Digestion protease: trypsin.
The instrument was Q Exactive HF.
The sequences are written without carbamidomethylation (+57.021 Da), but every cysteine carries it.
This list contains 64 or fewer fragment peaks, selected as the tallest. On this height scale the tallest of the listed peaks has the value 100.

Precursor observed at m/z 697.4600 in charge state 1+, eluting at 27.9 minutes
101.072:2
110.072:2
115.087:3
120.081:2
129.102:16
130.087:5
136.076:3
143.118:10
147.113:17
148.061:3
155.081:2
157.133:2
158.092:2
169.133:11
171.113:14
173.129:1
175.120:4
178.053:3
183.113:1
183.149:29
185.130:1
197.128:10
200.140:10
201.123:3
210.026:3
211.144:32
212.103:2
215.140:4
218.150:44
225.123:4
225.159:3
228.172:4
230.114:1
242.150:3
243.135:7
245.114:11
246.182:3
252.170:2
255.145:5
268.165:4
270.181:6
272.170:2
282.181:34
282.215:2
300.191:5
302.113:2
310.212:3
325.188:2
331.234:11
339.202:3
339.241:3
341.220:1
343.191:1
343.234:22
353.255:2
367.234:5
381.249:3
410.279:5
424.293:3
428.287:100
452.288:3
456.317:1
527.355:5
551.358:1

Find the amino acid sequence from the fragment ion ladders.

For the precursor at m/z 697.4600 in charge state 1+, the neutral mass is 696.453 Da.

The y series is read from the C-terminus and starts from water plus a proton (19.018):
y1 147.113: +128.095 = K
y2 218.150: +71.037 = A
y3 331.234: +113.084 = L/I
y4 428.287: +97.053 = P
y5 527.355: +99.068 = V
Subtracting the last y ion from MH+: 170.11 = tentatively A + V, or G + L/I, order unknown

b ladder (N-terminus first), start = proton (1.007):
b2 171.113: +170.106 = tentatively A + V, or G + L/I, order unknown
b3 270.181: +99.068 = V
b4 367.234: +97.053 = P
b6 551.358: +184.124 = tentatively A + L/I, order unknown
Subtracting water and the last b ion from MH+: 128.09 = K

Combined: {170.106}VPLAK. These steps give only the mass of each gap. Mass does not tell L from I, so L stands for either.

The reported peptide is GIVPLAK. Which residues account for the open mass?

GI weighs 170.106, for the gap of 170.106.
Total: 696.453 Da calculated, 696.453 Da from the precursor.

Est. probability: 98%
Assignments:
  147.113 y1
  218.150 y2
  331.234 y3
  428.287 y4
  527.355 y5
  171.113 b2
  270.181 b3
  367.234 b4
  551.358 b6
  129.102 y1-H2O
  200.140 y2-H2O
  410.279 y4-H2O
  143.118 a2
  339.241 a4
  157.133 LA-CO internal
  169.133 VP-CO internal
  183.149 PL-CO internal
  185.130 LA internal
  197.128 VP internal
  211.144 PL internal
  282.181 PLA internal
  310.212 IVP internal
  381.249 VPLA internal